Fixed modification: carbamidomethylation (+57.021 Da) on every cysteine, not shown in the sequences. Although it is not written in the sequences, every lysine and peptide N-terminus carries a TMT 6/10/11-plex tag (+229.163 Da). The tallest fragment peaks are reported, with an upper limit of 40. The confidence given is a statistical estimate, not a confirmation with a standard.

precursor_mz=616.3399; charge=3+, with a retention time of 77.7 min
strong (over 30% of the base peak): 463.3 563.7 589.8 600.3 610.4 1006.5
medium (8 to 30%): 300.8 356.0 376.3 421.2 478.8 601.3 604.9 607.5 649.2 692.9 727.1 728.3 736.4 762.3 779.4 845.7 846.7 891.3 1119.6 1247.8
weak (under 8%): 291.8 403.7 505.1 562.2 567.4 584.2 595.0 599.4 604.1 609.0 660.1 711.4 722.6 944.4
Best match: ANFSLEDIQHSK [99%]
Formula: C76[13C]8H133N19[15N]2O25
Error: -0.6 ppm
Intensity explained: 60%
Protein match: 3-keto-steroid reductase/17-beta-hydroxysteroid dehydrogenase 7 (Hsd17b7, O88736)
Organism: Mus musculus
Order not fixed by the main ion series: A1-F3
Peak identities: prec-18^3+ 610.4; b7 1006.5; y3 600.3; y2 463.3; b10^2+ 692.9; y1 376.3; y3^2+ 300.8; b11^2+ 736.4; b9 1247.8; y5^2+ 421.2; y6^2+ 478.8; b6 891.3; y4 728.3; y3 iso1 601.3; b8 1119.6; b5 762.3; b4 649.2; y4-17 711.4; b3 562.2

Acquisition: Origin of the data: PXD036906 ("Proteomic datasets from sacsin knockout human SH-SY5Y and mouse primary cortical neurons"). Origin (species): Mus musculus. Digest: trypsin. The spectra were recorded with CID fragmentation. Fragment tolerance: 0.5 m/z.